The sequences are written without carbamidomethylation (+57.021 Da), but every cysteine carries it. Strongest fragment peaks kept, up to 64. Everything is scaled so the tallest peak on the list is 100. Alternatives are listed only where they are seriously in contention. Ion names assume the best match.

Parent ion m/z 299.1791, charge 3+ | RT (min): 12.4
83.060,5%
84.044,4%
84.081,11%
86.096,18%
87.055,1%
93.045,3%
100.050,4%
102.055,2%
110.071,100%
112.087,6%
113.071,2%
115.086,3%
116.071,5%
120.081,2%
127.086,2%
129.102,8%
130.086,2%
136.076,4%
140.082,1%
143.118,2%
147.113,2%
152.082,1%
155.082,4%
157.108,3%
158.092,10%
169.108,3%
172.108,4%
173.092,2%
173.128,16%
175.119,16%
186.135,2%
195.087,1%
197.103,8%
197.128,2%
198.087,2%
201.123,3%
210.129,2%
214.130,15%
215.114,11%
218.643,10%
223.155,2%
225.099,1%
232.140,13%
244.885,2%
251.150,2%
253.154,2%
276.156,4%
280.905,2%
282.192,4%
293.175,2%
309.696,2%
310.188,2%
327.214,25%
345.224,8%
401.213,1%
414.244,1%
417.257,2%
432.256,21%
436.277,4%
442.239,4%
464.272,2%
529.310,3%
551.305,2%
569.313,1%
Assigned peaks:
* 175.119 = y1 +R
* 232.140 = y2 +G
* 345.224 = y3 +I
* 432.256 = y4 +S
* 569.313 = y5 +H
* 214.130 = b2 +RG
* 327.214 = b3 +L
* 464.272 = b4 +H
* 551.305 = b5 +S
* 276.156 = b5++
* 157.108 = y1-H2O
* 158.092 = y1-NH3
* 215.114 = y2-NH3
* 414.244 = y4-H2O
* 197.103 = b2-NH3
* 310.188 = b3-NH3
* 186.135 = a2
* 436.277 = a4
* 293.175 = parent-H2O+++
* 173.128 = internal SI-CO
* 201.123 = internal SI
* 223.155 = internal LH-CO
* 225.099 = internal HS
* 251.150 = internal LH
* 86.096 = imm L/I
* 110.071 = imm H
* 112.087 = imm R-NH3
Top candidate: RGLHSIGR
Conf.: confident
Other possibilities: -
Calculated mass: 894.5148 Da
Matched intensity: 72%
Bonds covered: 6 of 7
Taxon: Toxoplasma gondii
Residues whose order the peaks leave open: R1-G2

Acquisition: Sample origin: Toxoplasma gondii ME49. Protease for the digest: trypsin. For these measurements the instrument was Orbitrap Eclipse.